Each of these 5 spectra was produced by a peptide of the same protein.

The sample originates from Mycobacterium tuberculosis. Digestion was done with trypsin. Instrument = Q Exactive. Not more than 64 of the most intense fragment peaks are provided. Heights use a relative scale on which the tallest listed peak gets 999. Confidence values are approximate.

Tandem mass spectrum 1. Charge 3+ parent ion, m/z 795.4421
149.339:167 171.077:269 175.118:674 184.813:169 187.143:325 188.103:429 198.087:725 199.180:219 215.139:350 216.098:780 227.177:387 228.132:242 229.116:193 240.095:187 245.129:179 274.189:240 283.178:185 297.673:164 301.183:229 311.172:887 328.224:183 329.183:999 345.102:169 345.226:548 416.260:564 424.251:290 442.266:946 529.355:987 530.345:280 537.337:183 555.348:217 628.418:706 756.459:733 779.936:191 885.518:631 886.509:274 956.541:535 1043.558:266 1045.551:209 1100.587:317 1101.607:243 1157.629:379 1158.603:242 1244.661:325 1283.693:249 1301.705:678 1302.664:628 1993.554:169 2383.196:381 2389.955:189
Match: NTILILTSNLGSGGSAEQVLAAVR, probability 99%
Assigned peaks: 175.118 (y1); 187.143 (int. TI-CO); 188.103 (a2); 198.087 (b2-H2O); 199.180 (int. IL-CO); 215.139 (int. TI); 216.098 (b2); 227.177 (int. IL); 274.189 (y2); 301.183 (a3); 311.172 (b3-H2O); 328.224 (int. TIL); 329.183 (b3); 345.226 (y3); 416.260 (y4); 424.251 (b4-H2O); 442.266 (b4); 529.355 (y5); 537.337 (b5-H2O); 555.348 (b5); 628.418 (y6); 756.459 (y7); 885.518 (y8); 956.541 (y9); 1100.587 (y11); 1157.629 (y12); 1244.661 (y13); 1283.693 (y14-H2O); 1301.705 (y14)

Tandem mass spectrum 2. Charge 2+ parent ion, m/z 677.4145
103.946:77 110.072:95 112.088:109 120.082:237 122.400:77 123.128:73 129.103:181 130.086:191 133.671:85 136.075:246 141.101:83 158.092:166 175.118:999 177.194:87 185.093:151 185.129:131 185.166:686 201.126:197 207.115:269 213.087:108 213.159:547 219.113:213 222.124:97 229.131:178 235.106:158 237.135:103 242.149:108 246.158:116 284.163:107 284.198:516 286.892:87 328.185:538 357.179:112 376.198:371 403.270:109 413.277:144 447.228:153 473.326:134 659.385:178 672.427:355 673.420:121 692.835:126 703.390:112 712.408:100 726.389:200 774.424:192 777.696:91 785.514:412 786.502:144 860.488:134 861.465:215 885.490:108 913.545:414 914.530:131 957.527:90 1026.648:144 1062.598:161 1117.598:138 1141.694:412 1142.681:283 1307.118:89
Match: IVDIQLAQLGKR, probability 99%
Assigned peaks: 112.088 (imm(R-NH3)); 158.092 (y1-NH3); 175.118 (y1); 185.166 (a2); 213.159 (b2); 328.185 (b3); 357.179 (int. DIQ); 473.326 (y4); 672.427 (y6); 785.514 (y7); 913.545 (y8); 1026.648 (y9)

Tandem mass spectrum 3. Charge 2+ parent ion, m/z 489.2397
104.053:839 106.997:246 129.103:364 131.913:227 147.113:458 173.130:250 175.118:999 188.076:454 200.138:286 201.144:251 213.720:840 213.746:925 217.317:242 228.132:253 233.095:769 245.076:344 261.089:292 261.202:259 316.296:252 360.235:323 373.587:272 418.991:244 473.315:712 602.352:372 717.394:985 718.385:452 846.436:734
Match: MEDELGKR, probability 99%
Assigned peaks: 104.053 (imm(M)); 175.118 (y1); 233.095 (a2); 245.076 (int. ED); 261.089 (b2); 360.235 (y3); 473.315 (y4); 602.352 (y5); 717.394 (y6); 846.436 (y7)

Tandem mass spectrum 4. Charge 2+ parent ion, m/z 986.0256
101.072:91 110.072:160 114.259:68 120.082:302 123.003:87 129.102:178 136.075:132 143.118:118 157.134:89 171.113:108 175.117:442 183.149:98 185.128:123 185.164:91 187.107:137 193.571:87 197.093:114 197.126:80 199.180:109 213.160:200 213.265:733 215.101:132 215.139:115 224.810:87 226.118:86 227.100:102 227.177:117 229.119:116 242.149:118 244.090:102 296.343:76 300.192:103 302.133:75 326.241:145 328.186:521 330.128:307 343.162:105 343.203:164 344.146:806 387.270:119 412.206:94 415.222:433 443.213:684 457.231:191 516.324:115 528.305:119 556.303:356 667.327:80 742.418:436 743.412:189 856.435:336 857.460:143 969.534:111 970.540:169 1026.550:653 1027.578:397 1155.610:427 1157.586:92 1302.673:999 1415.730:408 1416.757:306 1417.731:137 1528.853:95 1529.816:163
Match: LDDVLIFEGLNPEELVR, probability 99%
Assigned peaks: 120.082 (imm(F)); 143.118 (int. GL-CO); 171.113 (int. GL); 175.117 (y1); 185.164 (int. VL-CO); 187.107 (int. DV-CO); 199.180 (int. LI-CO); 213.160 (int. VL); 215.101 (int. DV); 227.177 (int. LI); 229.119 (b2); 328.186 (int. DVL); 330.128 (int. DDV); 344.146 (b3); 387.270 (y3); 415.222 (a4); 443.213 (b4); 516.324 (y4); 528.305 (a5); 556.303 (b5); 742.418 (y6); 969.534 (y8); 1026.550 (y9); 1155.610 (y10); 1302.673 (y11); 1415.730 (y12); 1528.853 (y13)

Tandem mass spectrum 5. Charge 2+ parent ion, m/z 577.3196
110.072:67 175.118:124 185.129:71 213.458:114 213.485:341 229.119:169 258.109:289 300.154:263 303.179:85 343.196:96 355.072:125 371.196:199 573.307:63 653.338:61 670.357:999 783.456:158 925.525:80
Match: LDAALPQAQAR, probability 99%
Assigned peaks: 175.118 (y1); 185.129 (int. AL); 229.119 (b2); 258.109 (int. DAA); 300.154 (b3); 343.196 (a4); 371.196 (b4); 573.307 (y5); 653.338 (y6-NH3); 670.357 (y6); 783.456 (y7); 925.525 (y9)

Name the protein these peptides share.
Chaperone protein ClpB (clpB, P9WPD1).

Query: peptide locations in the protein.
LDAALPQAQAR (514-524), MEDELGKR (564-571), NTILILTSNLGSGGSAEQVLAAVR (713-736), LDDVLIFEGLNPEELVR (747-763), IVDIQLAQLGKR (764-775).

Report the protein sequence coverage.
Sequence coverage: 72/848 residues, 8%.